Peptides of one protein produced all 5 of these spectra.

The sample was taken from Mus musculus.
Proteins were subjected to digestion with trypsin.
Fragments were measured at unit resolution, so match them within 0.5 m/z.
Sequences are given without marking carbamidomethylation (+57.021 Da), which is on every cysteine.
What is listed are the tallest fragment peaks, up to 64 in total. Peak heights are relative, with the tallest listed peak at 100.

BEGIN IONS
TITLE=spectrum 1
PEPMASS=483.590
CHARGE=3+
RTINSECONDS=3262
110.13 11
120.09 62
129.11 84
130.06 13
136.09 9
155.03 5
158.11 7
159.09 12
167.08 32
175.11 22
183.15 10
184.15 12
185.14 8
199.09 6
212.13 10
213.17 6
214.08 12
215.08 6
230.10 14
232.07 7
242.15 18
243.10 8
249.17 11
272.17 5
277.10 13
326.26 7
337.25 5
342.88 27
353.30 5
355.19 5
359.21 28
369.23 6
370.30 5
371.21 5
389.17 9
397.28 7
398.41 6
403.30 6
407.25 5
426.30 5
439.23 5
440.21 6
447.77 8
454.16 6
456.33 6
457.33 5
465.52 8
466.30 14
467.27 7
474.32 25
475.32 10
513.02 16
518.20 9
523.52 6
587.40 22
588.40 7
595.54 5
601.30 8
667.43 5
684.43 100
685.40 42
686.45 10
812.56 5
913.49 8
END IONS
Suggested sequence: QMFETKPLDALR (prob. 99%)
Peak identities: immonium F (120.09), y1-NH3 (158.11), y1 (175.11), a2 (232.07), b2-H2O (242.15), y6^2 (342.88), y3 (359.21), b3-H2O (389.17), b3 (407.25), y4-H2O (456.33), y4 (474.32), y4 M+1 (475.32), y9-H2O^2 (513.02), b4-H2O (518.20), y5 (587.40), y5 M+1 (588.40), y10^2 (595.54), y6-NH3 (667.43), y6 (684.43), y6 M+1 (685.40), y7 (812.56), y8 (913.49)

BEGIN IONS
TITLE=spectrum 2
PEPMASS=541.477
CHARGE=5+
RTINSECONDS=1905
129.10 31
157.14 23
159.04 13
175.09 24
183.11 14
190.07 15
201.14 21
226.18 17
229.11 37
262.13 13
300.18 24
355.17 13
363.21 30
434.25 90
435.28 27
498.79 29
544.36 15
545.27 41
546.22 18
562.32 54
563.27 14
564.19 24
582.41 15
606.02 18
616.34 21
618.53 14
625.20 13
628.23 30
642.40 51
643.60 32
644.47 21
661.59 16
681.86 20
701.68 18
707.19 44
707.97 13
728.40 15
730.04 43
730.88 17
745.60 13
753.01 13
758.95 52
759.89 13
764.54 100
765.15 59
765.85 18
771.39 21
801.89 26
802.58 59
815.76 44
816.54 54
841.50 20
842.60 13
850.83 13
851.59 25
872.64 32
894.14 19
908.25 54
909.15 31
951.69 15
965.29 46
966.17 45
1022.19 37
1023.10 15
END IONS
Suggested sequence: LDAIGDHERPAAREPVSGGNVQATSR (prob. 99%)
Peak identities: y1-H2O (157.14), y1 (175.09), a2 (201.14), b2 (229.11), y2 (262.13), b3 (300.18), y3 (363.21), y4 (434.25), y4 M+1 (435.28), y5 (562.32), y5 M+1 (563.27), y18^3 (618.53), y19^3 or y6 (661.59), b20^3 (681.86), y20^3 (707.19), y21^3 (745.60), y15^2 (765.15), b8 (851.59), b17^2 (908.25), b19^2 (965.29), b20^2 (1022.19)

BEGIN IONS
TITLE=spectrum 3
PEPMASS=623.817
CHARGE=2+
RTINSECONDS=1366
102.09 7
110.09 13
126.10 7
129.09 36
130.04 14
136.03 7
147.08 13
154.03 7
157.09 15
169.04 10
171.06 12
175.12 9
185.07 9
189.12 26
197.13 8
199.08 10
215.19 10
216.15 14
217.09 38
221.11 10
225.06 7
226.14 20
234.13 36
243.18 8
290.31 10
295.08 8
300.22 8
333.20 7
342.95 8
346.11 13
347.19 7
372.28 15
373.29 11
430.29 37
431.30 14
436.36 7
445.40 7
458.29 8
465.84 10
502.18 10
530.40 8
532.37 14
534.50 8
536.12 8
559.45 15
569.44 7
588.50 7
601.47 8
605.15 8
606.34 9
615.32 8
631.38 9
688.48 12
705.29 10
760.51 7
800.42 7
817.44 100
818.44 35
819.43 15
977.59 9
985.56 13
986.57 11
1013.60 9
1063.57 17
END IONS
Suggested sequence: RESEVTDPVSK (prob. 99%)
Peak identities: a1 (129.09), y1 (147.08), y2-H2O (216.15), y2-NH3 (217.09), y2 (234.13), y3 (333.20), y4 (430.29), y4 M+1 (431.30), b4 (502.18), b5 (601.47), b7-NH3 (800.42), b7 (817.44), b7 M+1 (818.44), a9 (985.56), b9 (1013.60)

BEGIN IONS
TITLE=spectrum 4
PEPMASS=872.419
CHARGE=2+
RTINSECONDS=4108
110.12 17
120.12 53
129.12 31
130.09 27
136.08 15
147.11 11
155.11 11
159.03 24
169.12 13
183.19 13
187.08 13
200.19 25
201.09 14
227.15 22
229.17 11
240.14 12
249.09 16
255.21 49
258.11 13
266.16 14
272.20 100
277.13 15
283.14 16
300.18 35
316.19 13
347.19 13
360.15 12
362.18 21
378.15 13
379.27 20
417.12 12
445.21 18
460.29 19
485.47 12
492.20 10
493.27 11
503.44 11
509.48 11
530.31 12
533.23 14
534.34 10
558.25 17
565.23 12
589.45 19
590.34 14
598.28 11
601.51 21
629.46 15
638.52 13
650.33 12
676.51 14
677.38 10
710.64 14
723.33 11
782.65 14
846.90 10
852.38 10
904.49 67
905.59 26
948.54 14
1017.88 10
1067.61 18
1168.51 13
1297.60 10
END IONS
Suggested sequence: WLFETYPMSELAEK (prob. 99%)
Peak identities: immonium F (120.12), y1-H2O (129.12), immonium Y (136.08), y1 (147.11), a2 (272.20), b2 (300.18), y3 (347.19), y4 (460.29), b4-H2O (558.25), y5 (589.45), y6 (676.51), b5 (677.38), y8 (904.49), y8 M+1 (905.59), y9 (1067.61), y10 (1168.51), y11 (1297.60)

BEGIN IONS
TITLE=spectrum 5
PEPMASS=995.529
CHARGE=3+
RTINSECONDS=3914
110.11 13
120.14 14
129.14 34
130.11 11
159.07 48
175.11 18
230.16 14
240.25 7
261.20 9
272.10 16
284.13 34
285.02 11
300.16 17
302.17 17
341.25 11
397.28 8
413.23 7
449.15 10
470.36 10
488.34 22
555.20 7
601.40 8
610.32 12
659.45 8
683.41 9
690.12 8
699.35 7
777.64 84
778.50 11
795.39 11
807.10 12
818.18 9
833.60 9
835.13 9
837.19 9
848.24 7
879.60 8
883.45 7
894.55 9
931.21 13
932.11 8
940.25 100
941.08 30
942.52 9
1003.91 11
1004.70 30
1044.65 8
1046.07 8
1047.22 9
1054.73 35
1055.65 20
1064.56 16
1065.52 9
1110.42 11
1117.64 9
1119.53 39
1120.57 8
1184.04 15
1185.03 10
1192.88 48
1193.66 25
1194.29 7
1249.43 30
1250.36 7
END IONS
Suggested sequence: STLWLFETKPLDAFRDQVQVGHLQR (prob. 99%)
Peak identities: immonium H (110.11), immonium F (120.14), immonium W (159.07), y1 (175.11), b3-H2O (284.13), b3 (302.17), b4-H2O (470.36), b4 (488.34), b5 (601.40), y5 (610.32), y13^2 (777.64), y14^2 (835.13), b15-H2O^2 (894.55), y16-H2O^2 (931.21), y16^2 (940.25), y17^2 (1003.91), y18^2 (1054.73), y9 (1064.56), y9 M+1 (1065.52), y19^2 (1119.53), y20^2 (1192.88), y21^2 (1249.43)

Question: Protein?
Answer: Xin actin-binding repeat-containing protein 1 (Xirp1, O70373).

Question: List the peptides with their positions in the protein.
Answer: LDAIGDHERPAAREPVSGGNVQATSR (103-128), QMFETKPLDALR (158-169), STLWLFETKPLDAFRDQVQVGHLQR (380-404), WLFETYPMSELAEK (600-613), RESEVTDPVSK (614-624).

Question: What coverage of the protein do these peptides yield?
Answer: Coverage 8% (88/1129 residues).